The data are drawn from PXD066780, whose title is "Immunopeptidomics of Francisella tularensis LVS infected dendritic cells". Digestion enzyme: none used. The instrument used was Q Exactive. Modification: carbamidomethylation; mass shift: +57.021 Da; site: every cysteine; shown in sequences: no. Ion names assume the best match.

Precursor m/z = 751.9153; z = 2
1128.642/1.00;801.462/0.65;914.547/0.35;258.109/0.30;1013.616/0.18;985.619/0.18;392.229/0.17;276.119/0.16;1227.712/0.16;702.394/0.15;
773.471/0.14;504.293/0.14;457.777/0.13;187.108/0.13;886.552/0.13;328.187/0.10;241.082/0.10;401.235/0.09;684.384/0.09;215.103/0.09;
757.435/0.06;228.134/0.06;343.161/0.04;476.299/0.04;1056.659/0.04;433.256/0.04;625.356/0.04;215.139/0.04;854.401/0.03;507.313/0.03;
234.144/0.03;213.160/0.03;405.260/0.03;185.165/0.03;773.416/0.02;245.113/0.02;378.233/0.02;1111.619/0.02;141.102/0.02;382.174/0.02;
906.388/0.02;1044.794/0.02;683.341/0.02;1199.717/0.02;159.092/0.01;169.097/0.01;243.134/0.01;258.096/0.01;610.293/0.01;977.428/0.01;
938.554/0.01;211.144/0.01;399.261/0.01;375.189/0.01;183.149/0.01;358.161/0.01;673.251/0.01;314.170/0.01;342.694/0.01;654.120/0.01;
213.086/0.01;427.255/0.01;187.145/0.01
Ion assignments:
ion	m/z
y(2)	276.119
y(3)	375.189
b(3)	433.256
b(4)	504.293
b(6)	702.394
b(7)	801.462
b(7)^2	401.235
b(8)	914.547
b(8)^2	457.777
b(9)	1013.616
b(9)^2	507.313
b(10)	1128.642
b(11)	1227.712
y(2)-H2O	258.109
y(3)-NH3	358.161
b(6)-H2O	684.384
b(6)-H2O^2	342.694
b(7)-H2O^2	392.229
b(10)-NH3	1111.619
a(3)	405.260
a(4)	476.299
a(7)	773.471
a(8)	886.552
a(9)	985.619
a(11)	1199.717
internal AP-CO	141.102
internal AP	169.097
internal VL-CO	185.165
internal VD-CO	187.108
internal VL	213.160
internal VD	215.103
internal VQ	228.134
internal VDV	314.170
internal LVD	328.187
internal DVQ	343.161
internal VLVD	427.255
internal PTVLVD	625.356
Possible identities:
1) RYIAPTVLVDVQE, 99%
PTMs: none
Chemical formula: C68H111N17O21
Monoisotopic mass: 1501.8140 Da
Precursor mass error: +1.3 ppm
Bonds covered: 8 of 12
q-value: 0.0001
Precursor neutral mass: 1501.816 Da